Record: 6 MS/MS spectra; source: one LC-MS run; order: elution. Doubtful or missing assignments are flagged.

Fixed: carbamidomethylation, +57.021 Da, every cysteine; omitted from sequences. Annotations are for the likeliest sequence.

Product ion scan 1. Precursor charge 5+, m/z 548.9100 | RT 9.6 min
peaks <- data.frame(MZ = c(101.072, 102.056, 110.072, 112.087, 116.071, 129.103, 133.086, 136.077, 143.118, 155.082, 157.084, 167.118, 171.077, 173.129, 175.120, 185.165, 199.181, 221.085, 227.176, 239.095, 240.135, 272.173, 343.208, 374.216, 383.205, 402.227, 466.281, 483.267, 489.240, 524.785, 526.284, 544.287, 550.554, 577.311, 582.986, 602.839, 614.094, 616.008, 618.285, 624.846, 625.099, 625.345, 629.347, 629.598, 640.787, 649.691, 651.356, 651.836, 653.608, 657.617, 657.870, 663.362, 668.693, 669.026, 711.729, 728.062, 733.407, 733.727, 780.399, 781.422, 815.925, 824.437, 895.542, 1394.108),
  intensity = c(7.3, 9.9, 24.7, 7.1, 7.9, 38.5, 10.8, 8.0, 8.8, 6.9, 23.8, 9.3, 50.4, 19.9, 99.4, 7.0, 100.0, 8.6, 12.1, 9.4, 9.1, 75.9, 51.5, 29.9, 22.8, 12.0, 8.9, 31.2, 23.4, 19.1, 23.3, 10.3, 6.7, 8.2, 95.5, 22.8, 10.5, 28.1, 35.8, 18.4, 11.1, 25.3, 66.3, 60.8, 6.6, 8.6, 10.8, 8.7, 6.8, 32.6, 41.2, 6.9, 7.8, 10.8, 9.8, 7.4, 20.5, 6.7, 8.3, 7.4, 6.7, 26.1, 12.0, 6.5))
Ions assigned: 175.120 -> y1 +R, 343.208 -> y6^2, 524.785 -> y9^2 +PHE, 602.839 -> y10^2 +R, 402.227 -> y10^3, 483.267 -> y12^3 +KD, 526.284 -> y13^3 +E, 824.437 -> y14^2 +A, 582.986 -> y15^3 +V, 616.008 -> y16^3 +V, 649.691 -> y17^3 +T, 668.693 -> y18^3 +G, 227.176 -> b2 +II, 895.542 -> b8, 651.356 -> y11-18^2, 651.836 -> y11-17^2, 780.399 -> y13-17^2, 815.925 -> y14-17^2, 199.181 -> a2, 383.205 -> int. EPR, 102.056 -> E immonium, 110.072 -> H immonium, 112.087 -> R-17 immonium, 669.026 -> y18^3+i
Likeliest peptide: IIEPRKGTVVAEKDRPHEGTRPVR
P(correct): 0.99
Mods: none; Elemental formula: C118H202N40O35; Source protein: Coronin-1A (CORO1A, P31146); Position in protein: 202-225; Neutral mass: 2739.514 Da; Residues the ladder does not order: E3-K6, K13-D14, P16-E18, G19-V23

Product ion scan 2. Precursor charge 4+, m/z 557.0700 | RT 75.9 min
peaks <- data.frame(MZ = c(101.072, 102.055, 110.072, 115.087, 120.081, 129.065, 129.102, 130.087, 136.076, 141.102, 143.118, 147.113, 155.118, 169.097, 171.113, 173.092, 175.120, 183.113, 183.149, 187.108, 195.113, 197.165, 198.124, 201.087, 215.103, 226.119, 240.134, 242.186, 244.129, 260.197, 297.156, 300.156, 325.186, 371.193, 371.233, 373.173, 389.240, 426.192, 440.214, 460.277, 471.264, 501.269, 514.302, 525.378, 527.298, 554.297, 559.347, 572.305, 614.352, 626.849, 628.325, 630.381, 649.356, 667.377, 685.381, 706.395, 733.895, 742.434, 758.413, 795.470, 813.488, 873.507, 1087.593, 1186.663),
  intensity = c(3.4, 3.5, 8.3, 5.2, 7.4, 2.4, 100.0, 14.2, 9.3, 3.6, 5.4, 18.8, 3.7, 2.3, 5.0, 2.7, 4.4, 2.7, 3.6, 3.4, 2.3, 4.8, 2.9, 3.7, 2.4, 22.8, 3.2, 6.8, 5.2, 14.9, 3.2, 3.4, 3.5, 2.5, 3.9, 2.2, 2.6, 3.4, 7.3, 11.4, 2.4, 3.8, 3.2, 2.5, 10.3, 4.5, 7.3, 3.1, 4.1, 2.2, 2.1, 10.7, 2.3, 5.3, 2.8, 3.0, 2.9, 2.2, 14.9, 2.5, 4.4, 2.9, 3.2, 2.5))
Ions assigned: 147.113 -> y1 +K, 260.197 -> y2 +L, 389.240 -> y3 +E, 460.277 -> y4 +A, 559.347 -> y5 +V, 630.381 -> y6 +A, 873.507 -> y8 +DK, 1087.593 -> y10 +DV, 1186.663 -> y11 +V, 706.395 -> y13^2 +PQ, 471.264 -> y13^3, 242.186 -> b2 +KL, 614.352 -> b5 +KED, 813.488 -> b7 +KA, 626.849 -> b11^2, 733.895 -> b13^2 +VD, 129.102 -> y1-18, 130.087 -> y1-17, 371.233 -> y3-18, 649.356 -> y12-17^2, 795.470 -> b7-18, 667.377 -> b12-18^2, 297.156 -> int. APQ, 300.156 -> int. VAE, 325.186 -> int. PQV, 371.193 -> int. AVAE, 373.173 -> int. KED, 440.214 -> int. PQVD, 501.269 -> int. KEDK, 101.072 -> Q immonium, 102.055 -> E immonium
Likeliest peptide: KLKEDKAPQVDVDKAVAELK picked at isotope +1
P(correct): 0.90
Mods: none; Elemental formula: C98H170N26O32; Source protein: Glycine--tRNA ligase (GARS1, P41250); Position in protein: 80-99; Neutral mass: 2224.251 Da (M+1 peak); Residues the ladder does not order: K1-L2, K3-D5, K6-A7, P8-Q9

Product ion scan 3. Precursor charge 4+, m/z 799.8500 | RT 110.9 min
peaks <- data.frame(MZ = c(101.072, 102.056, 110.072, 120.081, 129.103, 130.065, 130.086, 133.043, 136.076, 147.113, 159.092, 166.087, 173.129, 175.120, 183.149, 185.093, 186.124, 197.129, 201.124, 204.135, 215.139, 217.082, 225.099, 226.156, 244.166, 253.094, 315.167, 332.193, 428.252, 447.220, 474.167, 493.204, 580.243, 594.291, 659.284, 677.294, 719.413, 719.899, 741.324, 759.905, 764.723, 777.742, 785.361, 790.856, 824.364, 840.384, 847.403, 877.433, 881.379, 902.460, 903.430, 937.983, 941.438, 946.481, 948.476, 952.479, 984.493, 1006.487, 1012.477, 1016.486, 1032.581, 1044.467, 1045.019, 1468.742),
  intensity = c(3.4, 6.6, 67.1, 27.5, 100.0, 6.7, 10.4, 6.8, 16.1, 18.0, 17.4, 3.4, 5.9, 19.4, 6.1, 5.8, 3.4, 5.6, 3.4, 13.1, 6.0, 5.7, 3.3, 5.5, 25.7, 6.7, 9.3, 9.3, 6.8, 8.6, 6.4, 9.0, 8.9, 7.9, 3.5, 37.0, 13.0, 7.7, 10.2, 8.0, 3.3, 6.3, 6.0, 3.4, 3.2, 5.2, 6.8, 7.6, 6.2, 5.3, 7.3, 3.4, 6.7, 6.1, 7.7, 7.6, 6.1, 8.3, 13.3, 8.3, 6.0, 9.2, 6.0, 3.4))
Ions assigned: 147.113 -> y1 +K, 204.135 -> y2 +G, 493.204 -> y4 +CE, 580.243 -> y5 +S, 677.294 -> y6 +P, 824.364 -> y7 +F, 881.379 -> y8 +G, 847.403 -> b7, 946.481 -> b8 +V, 129.103 -> y1-18, 130.086 -> y1-17, 186.124 -> y2-18, 315.167 -> y3-18, 659.284 -> y6-18, 474.167 -> int. PSCE, 102.056 -> E immonium, 110.072 -> H immonium, 120.081 -> F immonium, 133.043 -> C(cam) immonium, 136.076 -> Y immonium, 159.092 -> W immonium
Likeliest peptide: KVM(+15.99)WNTAVHSEFMHDHADYGFPSCEGK
P(correct): 0.90
Mods: oxidation on M3; Elemental formula: C140H198N38O43S3; Source protein: Glutathione reductase, mitochondrial (GSR, P00390); Position in protein: 111-137; Neutral mass: 3195.371 Da; Residues the ladder does not order: K1-A7, H9-Y19, C24-E25

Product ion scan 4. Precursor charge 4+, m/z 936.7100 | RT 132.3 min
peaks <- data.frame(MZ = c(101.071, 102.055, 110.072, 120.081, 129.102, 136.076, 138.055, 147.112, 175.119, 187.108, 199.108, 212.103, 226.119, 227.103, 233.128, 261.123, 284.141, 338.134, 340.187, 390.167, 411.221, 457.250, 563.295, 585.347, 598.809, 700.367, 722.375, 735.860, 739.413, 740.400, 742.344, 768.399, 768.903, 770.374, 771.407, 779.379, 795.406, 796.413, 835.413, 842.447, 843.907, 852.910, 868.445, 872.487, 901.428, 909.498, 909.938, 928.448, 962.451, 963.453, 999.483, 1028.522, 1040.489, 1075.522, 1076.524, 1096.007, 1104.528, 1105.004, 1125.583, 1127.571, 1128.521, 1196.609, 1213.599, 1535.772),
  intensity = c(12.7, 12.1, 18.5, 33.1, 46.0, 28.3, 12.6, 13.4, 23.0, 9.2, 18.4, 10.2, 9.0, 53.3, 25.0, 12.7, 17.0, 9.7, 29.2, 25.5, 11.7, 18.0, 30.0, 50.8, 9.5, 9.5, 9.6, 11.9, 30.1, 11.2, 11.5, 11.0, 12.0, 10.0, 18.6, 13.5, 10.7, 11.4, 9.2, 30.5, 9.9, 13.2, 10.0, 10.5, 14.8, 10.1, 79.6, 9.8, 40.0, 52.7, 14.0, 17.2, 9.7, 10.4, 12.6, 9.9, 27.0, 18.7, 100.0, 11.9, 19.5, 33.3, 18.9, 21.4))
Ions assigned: 175.119 -> y1 +R, 457.250 -> y4 +GPQ, 585.347 -> y5 +K, 700.367 -> y6 +D, 771.407 -> y7 +A, 842.447 -> y8 +A, 1028.522 -> y9 +W, 1125.583 -> y10 +P, 563.295 -> y10^2, 1196.609 -> y11 +A, 598.809 -> y11^2, 1535.772 -> y14 +PEL, 768.399 -> y14^2, 770.374 -> b8, 735.860 -> b14^2, 779.379 -> b15^2 +S, 852.910 -> b16^2 +F, 909.938 -> b17^2 +N, 1104.528 -> b20^2 +PYE, 1128.521 -> y20-17^2, 199.108 -> b2-17, 843.907 -> b16-18^2, 901.428 -> b17-17^2, 1096.007 -> b20-17^2, 187.108 -> int. VS, 212.103 -> int. NP, 226.119 -> int. PQ, 227.103 -> int. EP, 233.128 -> int. PY-28, 261.123 -> int. PY, 284.141 -> int. PW, 340.187 -> int. PEL, 390.167 -> int. PYE, 411.221 -> int. PELA, 101.071 -> Q immonium, 102.055 -> E immonium, 120.081 -> F immonium, 136.076 -> Y immonium, 768.903 -> y14^2+i
Likeliest peptide: KSSPAQGNRQESTVSFNPYEPELAPWAADKGPQR picked at isotope +1
P(correct): 0.80
Could also be: KSSPAQGNRQESTVSFN(+0.98)PYEPELAPWAADKGPQR [0.10]
Source protein: Tyrosine-protein kinase SYK (SYK, P43405); Position in protein: 305-338; Neutral mass: 3742.811 Da (M+1 peak)

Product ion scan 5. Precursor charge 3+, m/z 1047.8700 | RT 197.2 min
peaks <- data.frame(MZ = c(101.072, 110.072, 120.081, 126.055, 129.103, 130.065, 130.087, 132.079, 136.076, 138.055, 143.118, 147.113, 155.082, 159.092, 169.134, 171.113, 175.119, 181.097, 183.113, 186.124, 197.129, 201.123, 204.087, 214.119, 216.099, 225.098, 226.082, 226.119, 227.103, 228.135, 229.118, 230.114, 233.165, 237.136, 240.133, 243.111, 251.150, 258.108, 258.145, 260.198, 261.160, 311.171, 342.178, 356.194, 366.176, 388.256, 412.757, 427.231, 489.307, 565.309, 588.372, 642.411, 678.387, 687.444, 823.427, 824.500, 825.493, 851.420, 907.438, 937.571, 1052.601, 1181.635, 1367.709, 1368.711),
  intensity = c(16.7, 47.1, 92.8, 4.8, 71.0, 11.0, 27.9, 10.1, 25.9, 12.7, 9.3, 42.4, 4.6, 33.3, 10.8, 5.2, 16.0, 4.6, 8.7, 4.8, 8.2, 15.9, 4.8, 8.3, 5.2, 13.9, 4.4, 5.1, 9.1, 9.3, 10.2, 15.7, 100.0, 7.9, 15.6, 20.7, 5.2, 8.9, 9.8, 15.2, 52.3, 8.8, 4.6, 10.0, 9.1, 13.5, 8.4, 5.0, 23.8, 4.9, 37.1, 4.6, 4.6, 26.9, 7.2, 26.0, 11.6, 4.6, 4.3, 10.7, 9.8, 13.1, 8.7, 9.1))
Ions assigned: 147.113 -> y1 +K, 260.198 -> y2 +L, 388.256 -> y4 +GA, 489.307 -> y5 +T, 588.372 -> y6 +V, 687.444 -> y7 +V, 824.500 -> y8 +H, 412.757 -> y8^2, 937.571 -> y9 +I, 1052.601 -> y10 +D, 1181.635 -> y11 +E, 1367.709 -> y12 +W, 261.160 -> b2 +FI, 129.103 -> y1-18, 130.087 -> y1-17, 233.165 -> a2, 183.113 -> int. VT-18, 186.124 -> int. VN-28, 201.123 -> int. VT, 214.119 -> int. VN, 216.099 -> int. SQ, 228.135 -> int. LN, 229.118 -> int. LD, 230.114 -> int. TGA, 237.136 -> int. HV, 240.133 -> int. EK-18, 243.111 -> int. NQ, 251.150 -> int. IH, 258.108 -> int. QE, 258.145 -> int. EK, 342.178 -> int. VNQ, 366.176 -> int. DIH, 101.072 -> Q immonium, 110.072 -> H immonium, 120.081 -> F immonium, 159.092 -> W immonium, 1368.711 -> y12+i
Likeliest peptide: FIVNQEEKLNLDDSQWEDIHVVTGALK picked at isotope +1
P(correct): 0.85
Could also be: another sequence or form [0.15]
Mods: none; Elemental formula: C140H218N36O46; Source protein: Rho GTPase-activating protein 15 (ARHGAP15, Q53QZ3); Position in protein: 330-356; Neutral mass: 3140.588 Da (M+1 peak); Residues the ladder does not order: F1-I2, V3-Q15, G24-A25

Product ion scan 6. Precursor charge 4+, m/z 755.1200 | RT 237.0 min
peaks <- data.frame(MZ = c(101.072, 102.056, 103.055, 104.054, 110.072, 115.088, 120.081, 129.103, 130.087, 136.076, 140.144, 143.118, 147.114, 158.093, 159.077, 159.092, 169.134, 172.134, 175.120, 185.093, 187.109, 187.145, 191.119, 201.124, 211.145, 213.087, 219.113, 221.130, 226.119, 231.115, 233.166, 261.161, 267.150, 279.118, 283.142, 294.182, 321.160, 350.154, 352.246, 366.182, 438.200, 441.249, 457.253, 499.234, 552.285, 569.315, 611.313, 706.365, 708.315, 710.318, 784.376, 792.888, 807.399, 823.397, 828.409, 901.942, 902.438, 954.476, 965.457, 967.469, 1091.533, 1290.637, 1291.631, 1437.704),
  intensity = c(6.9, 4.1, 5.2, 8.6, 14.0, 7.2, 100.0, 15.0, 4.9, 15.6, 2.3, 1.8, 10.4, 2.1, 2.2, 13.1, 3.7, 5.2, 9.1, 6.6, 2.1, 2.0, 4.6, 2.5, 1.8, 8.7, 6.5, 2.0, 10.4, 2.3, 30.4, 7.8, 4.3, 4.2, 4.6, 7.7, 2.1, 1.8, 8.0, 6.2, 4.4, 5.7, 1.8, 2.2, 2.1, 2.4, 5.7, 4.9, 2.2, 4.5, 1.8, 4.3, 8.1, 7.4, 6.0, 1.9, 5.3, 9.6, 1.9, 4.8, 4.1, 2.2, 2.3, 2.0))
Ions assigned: 147.114 -> y1 +K, 294.182 -> y2 +F, 441.249 -> y3 +F, 221.130 -> y3^2, 569.315 -> y4 +Q, 706.365 -> y5 +H, 807.399 -> y6 +T, 954.476 -> y7 +F, 1091.533 -> y8 +H, 1290.637 -> y10 +AQ, 1437.704 -> y11 +F, 792.888 -> y12^2 +F, 828.409 -> y13^2 +A, 901.942 -> y14^2 +F, 967.469 -> y15^2 +M, 261.161 -> b2 +FI, 129.103 -> y1-18, 130.087 -> y1-17, 784.376 -> y12-17^2, 552.285 -> b5-18, 233.166 -> a2, 159.077 -> int. GT, 185.093 -> int. PD-28, 191.119 -> int. FA-28, 211.145 -> int. IP, 213.087 -> int. PD, 219.113 -> int. FA, 226.119 -> int. PQ, 279.118 -> int. MF, 283.142 -> int. PQG, 350.154 -> int. MFA, 366.182 -> int. FAF, 438.200 -> int. PDPQ, 611.313 -> int. PQGTNL, 101.072 -> Q immonium, 104.054 -> M immonium, 110.072 -> H immonium, 120.081 -> F immonium, 902.438 -> y14^2+i, 1291.631 -> y10+i
Likeliest peptide: FIPDPQGTNLMFAFFAQHFTHQFFK picked at isotope +1
P(correct): 0.75
Could also be: FIPDPQGTN(+0.98)LMFAFFAQHFTHQFFK [0.10]; another sequence or form [0.15]
Source protein: Prostaglandin G/H synthase 1 (PTGS1, P23219); Position in protein: 186-210; Neutral mass: 3016.451 Da (M+1 peak)

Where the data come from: Origin (species): Homo sapiens. Sample details: material: peripheral blood mononuclear cells; treatment: inflammatory stimulation; extract: cytoplasmic protein fraction; method: Q Exactive, shotgun LC-MS/MS. The protein sample was treated with trypsin for digestion. MS2 fragmentation method: HCD.